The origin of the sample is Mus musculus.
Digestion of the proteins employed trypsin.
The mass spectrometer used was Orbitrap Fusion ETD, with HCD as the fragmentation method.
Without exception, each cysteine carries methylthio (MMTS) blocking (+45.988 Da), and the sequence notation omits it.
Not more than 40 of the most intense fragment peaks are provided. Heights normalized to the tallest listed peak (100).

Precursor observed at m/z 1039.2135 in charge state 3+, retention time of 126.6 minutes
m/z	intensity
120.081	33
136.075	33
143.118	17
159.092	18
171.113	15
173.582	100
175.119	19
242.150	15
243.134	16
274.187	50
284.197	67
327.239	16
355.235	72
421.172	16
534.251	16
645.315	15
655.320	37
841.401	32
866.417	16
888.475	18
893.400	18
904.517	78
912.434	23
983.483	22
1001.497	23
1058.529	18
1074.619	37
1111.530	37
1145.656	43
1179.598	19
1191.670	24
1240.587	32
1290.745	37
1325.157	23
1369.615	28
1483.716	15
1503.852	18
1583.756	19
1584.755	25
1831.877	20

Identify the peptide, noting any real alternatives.
GLLAIYQELLGLTFTLEEGAAAWHEDVR
Match confidence: 99%

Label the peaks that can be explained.
120.081  F immonium
136.075  Y immonium
143.118  a(2)
159.092  W immonium
171.113  b(2)
175.119  y(1)
243.134  internal EL
274.187  y(2)
284.197  b(3)
327.239  a(4)
355.235  b(4)
421.172  internal YQE
655.320  y(5)
841.401  y(6)
888.475  b(8)
912.434  y(7)
983.483  y(8)
1001.497  y(18)^2
1111.530  y(10)
1240.587  y(11)
1369.615  y(12)
1583.756  y(14)
1584.755  y(14)+i
1831.877  y(16)